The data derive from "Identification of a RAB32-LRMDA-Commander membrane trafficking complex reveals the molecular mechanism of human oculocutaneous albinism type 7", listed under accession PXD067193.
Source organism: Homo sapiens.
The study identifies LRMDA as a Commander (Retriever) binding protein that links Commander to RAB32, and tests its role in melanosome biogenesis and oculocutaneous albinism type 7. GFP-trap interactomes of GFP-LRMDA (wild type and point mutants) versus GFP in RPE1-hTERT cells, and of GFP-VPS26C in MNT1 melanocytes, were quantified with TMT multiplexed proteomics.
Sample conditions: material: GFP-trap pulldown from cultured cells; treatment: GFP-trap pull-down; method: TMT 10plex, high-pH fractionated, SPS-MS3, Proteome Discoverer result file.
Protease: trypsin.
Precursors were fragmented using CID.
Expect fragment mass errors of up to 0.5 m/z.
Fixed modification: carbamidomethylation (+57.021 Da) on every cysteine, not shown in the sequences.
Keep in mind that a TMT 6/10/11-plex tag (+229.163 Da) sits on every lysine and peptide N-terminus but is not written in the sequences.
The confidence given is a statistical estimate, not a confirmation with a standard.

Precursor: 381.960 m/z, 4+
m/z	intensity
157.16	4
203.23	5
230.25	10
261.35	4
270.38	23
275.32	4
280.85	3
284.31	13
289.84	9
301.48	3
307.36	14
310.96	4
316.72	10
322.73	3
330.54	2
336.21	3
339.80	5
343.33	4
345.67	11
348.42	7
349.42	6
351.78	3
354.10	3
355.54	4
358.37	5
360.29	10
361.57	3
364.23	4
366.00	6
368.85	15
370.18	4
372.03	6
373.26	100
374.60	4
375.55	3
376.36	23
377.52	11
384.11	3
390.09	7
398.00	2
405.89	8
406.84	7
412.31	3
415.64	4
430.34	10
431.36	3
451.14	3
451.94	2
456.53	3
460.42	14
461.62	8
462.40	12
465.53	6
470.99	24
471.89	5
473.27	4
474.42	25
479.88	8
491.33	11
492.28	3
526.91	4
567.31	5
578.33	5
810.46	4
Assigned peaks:
| m/z | ion |
|---|---|
| 284.31 | b3++ |
| 289.84 | y3++ |
| 316.72 | b6+++ |
| 343.33 | b1+ |
| 345.67 | b7+++ |
| 376.36 | y1+ |
| 405.89 | b5++ |
| 430.34 | b2+ |
| 431.36 | b2+ 13C |
| 470.99 | y6-H2O++ |
| 474.42 | b6++ |
| 479.88 | y6++ |
| 491.33 | y2+ |
| 492.28 | y2+ 13C |
| 567.31 | b3+ |
| 578.33 | y3+ |
| 810.46 | b5+ |
Top hit: ISHQDHSDK - confident
Mods: only the fixed ones; Matched intensity: 33%; Bonds covered: 7 of 8; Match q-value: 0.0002; Source protein: Citron Rho-interacting kinase (CIT, O14578); Protein positions: 840-848; Protein's organism: Homo sapiens